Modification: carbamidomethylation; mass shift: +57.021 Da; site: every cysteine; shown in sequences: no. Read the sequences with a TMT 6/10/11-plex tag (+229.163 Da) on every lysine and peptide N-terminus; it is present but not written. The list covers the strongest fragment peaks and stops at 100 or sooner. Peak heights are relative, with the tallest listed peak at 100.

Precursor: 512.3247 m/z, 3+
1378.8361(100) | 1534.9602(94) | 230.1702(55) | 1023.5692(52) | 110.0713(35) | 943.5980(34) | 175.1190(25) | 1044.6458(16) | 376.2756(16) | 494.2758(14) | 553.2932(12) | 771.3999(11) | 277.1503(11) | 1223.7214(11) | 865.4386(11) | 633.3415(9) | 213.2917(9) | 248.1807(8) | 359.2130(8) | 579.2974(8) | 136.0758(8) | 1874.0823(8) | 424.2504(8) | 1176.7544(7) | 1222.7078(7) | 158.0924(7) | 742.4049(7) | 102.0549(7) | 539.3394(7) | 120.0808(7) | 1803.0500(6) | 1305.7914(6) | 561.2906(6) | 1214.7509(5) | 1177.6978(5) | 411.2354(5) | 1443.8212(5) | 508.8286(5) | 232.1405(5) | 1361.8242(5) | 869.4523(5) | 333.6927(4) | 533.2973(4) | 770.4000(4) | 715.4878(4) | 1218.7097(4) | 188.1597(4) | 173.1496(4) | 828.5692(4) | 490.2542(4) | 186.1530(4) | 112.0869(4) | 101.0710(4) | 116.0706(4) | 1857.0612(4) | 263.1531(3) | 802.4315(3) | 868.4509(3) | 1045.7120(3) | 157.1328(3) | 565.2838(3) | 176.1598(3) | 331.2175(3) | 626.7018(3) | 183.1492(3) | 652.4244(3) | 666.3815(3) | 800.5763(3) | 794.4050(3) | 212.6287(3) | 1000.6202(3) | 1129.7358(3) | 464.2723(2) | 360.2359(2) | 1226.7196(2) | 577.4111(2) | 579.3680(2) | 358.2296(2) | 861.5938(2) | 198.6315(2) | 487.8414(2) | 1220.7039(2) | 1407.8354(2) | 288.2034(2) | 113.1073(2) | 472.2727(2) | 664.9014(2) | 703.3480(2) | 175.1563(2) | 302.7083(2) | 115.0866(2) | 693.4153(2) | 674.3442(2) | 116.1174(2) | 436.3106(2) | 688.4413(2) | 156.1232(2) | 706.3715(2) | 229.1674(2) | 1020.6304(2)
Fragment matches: y1 +K 376.2756; y3 +QK 861.5938; y4(2+) +L 487.8414; y5 +A 1045.7120; y6 +M 1176.7544; b1 +E 359.2130; b2 +M 490.2542; b3 +A 561.2906; b5 +LQ 802.4315; a1 331.2175; a3 533.2973; prec 1534.9602; imm Q 101.0710; imm E 102.0549; tag ion 230.1702
Peptide call: EMALQKK
Chance of being right: 0.90
Modifications: only the fixed ones; Molecular formula: C60[13C]12H126N13[15N]3O17S; Calculated mass: 1533.9521 Da; Protein match: Transport and Golgi organization protein 1 homolog (MIA3, Q5JRA6); Location: 1531-1537; Measured neutral mass: 1533.952 Da; Order taken from the database: none

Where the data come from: Organism(s): Homo sapiens. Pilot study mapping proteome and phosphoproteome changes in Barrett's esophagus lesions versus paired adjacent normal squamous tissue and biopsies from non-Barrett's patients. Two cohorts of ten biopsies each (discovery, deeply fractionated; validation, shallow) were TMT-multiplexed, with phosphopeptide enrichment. Experimental condition: material: esophageal biopsy; multiplexed: Barrett's esophagus, paired adjacent normal and non-Barrett's control biopsies. Enzyme used for proteolysis: trypsin. The peptides were measured on Q Exactive HF-X. Note that fragments of known charge are reported as if singly charged.